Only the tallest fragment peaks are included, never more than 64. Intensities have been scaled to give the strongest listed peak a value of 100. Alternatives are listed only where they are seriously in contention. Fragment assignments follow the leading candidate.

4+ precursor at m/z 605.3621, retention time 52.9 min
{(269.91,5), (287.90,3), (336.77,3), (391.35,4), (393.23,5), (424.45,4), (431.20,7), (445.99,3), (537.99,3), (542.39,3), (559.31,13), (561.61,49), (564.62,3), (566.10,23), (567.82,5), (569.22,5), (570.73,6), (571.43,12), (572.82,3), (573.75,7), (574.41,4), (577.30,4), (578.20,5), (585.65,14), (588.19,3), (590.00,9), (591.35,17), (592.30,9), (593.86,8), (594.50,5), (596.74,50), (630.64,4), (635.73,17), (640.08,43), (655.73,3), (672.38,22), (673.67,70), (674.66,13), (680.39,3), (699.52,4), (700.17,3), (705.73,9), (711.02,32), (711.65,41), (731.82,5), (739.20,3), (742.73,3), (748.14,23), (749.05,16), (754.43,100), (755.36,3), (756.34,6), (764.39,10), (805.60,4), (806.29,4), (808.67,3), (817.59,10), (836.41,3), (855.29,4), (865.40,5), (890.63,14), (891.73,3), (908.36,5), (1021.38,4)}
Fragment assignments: 431.20: y4, 559.31: y5 +Q, 672.38: y6 +L, 571.43: y10++, 635.73: y11++ +K, 699.52: y12++ +K, 805.60: y14++ +VI, 855.29: y15++ +V, 890.63: y16++ +A, 673.67: y18+++ +TH, 711.02: y19+++ +I, 754.43: y20+++ +E, 908.36: b9, 817.59: b15++
Peptide candidates:
  GTEITHAVVIKKLNEILQARGK, 0.99
Mods: none | Elemental formula: C107H188N32O31 | Monoisotopic mass: 2417.4118 Da | Precursor mass error: +3.1 ppm | Backbone bonds with an ion: 14 of 21 | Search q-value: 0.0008

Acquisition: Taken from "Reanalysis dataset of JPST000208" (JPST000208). The sample was sourced from Homo sapiens. Recorded for this sample: material: cultured cells; health: colorectal cancer; mixed cell lines: SW480 (non-metastatic) and SW620 (metastatic). Digested with trypsin. The measurements were made on LTQ Orbitrap Velos. Fragments were measured at unit resolution, so match them within 0.5 m/z.